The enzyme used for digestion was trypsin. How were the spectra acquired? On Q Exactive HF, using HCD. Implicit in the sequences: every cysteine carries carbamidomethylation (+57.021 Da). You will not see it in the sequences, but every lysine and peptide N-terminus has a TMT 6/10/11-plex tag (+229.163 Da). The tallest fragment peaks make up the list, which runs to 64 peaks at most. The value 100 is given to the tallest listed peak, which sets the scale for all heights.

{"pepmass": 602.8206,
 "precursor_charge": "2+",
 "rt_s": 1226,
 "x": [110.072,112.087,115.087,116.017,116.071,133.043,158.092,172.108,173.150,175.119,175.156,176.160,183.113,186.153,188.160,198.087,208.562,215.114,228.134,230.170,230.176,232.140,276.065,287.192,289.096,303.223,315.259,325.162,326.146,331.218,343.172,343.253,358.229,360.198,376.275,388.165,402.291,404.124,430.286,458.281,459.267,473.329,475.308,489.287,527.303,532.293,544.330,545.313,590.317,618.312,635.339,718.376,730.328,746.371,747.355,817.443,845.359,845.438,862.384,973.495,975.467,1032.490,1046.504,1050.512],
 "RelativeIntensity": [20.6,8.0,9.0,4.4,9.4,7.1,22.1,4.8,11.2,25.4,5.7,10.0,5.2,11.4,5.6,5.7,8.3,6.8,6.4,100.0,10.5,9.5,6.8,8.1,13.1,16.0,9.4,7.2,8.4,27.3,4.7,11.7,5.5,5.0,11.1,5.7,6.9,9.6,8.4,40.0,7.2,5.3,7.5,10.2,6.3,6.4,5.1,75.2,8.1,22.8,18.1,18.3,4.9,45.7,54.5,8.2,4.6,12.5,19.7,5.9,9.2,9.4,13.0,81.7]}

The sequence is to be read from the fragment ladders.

The neutral mass of the precursor (m/z 602.8206, 2+) is 1203.627 Da.

y series, C-terminal end first, starting from the mass of water plus a proton (19.018):
y1 175.119: +156.101 = R
y2 232.140: +57.021 = G
y3 360.198: +128.058 = Q
y4 459.267: +99.069 = V
y6 747.355: +288.088 = a gap that may be C(+57.02) + Q (this step gives no order)
y7 862.384: +115.029 = D
MH+ exceeds the last y ion by 342.25, corresponding to L/I with the terminal +229.16

b ladder from the N-terminus, baseline proton = 1.007:
b1 343.253: +342.246 = L/I with the terminal +229.16
b2 458.281: +115.028 = D
b3 618.312: +160.031 = C(+57.02)
b4 746.371: +128.059 = Q
b5 845.438: +99.067 = V
b6 973.495: +128.057 = Q
Step from the last b ion to MH+ less water: 213.13 = a gap that may be G + R, or N + V (this step gives no order)

The matching peptide is LDCQVQGR; 1203.623 Da is its calculated mass. Caveat: nothing in these steps tells L from I.

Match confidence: 99%
Interpreted peaks: {"Imm-R-NH3": 112.087, "Imm-C(cam)": 133.043, "y1-NH3": 158.092, "y1": 175.119, "y2-NH3": 215.114, "whole tag": 230.170, "y2": 232.140, "a1": 315.259, "y3-NH3": 343.172, "b1": 343.253, "y3": 360.198, "internal CQV": 388.165, "internal DCQ": 404.124, "a2": 430.286, "b2": 458.281, "y4": 459.267, "a3": 590.317, "b3": 618.312, "a4": 718.376, "y6-NH3": 730.328, "b4": 746.371, "y6": 747.355, "a5": 817.443, "y7-NH3": 845.359, "b5": 845.438, "y7": 862.384, "b6": 973.495}